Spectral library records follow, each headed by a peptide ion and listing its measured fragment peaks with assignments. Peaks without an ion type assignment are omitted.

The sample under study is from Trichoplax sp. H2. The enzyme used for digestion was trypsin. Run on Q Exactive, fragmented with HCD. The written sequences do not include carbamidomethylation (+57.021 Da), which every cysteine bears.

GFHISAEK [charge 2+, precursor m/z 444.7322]
(129.1022,100) (y1-H2O)
(84.0812,82) (immonium K-NH3)
(110.0715,80) (immonium H)
(86.0969,69) (immonium L/I)
(147.1127,59) (y1)
(342.6864,50) (y6++)
(130.0863,45) (y1-NH3)
(177.1019,36) (a2)
(342.1543,30) (b3)
(120.0807,27) (immonium F)
(434.2236,23) (y4)
(324.1458,22) (b3-H2O)
(547.3065,19) (y5)
(84.0447,15) (immonium E-H2O)
(102.0554,15) (immonium E)
(258.1444,9) (y2-H2O)
(416.2194,9) (y7++)
(276.1550,8) (y2)
(347.1910,7) (y3)
How sure: 0.99